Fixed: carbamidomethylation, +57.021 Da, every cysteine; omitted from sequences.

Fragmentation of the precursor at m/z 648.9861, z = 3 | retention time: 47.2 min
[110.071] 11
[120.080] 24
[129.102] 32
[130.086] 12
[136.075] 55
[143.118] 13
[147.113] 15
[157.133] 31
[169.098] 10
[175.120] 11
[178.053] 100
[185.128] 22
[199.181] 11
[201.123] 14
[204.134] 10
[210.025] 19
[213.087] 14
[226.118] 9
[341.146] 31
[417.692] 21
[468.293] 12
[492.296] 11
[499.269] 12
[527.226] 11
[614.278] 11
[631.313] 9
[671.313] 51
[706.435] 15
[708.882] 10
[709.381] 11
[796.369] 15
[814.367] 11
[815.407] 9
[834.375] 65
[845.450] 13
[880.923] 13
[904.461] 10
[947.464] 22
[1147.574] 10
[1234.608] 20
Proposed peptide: IAPDQWSSLLYGDQSHK, 99%
Chemical formula: C87H129N23O28 | Theoretical neutral mass: 1943.9377 Da | Error: -0.7 ppm | Matched intensity: 59% | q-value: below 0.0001 | Protein match: Roquin-1 (Rc3h1, Q4VGL6) | Protein positions: 298-314 | Species: Mus musculus | Measured neutral mass: 1943.936 Da
Peak labels:
834.375  y7
136.075  Imm-Y
671.313  y6
129.102  y1-H2O
341.146  PDQ internal
157.133  a2
185.128  b2
947.464  y8
417.692  y7²⁺
1234.608  y11
147.113  y1
201.123  SL internal
213.087  PD internal
880.923  y15²⁺
130.086  y1-NH3
499.269  y4
110.071  Imm-H
527.226  PDQW internal
1147.574  y10
169.098  AP internal

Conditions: The analysed material came from Mus musculus. The sample: material: keratinocytes; genotype: Cre-inducible TurboID-MAP3K1 transgenic. Digest: trypsin. Tandem mass spectra were obtained on Orbitrap Eclipse by means of HCD fragmentation.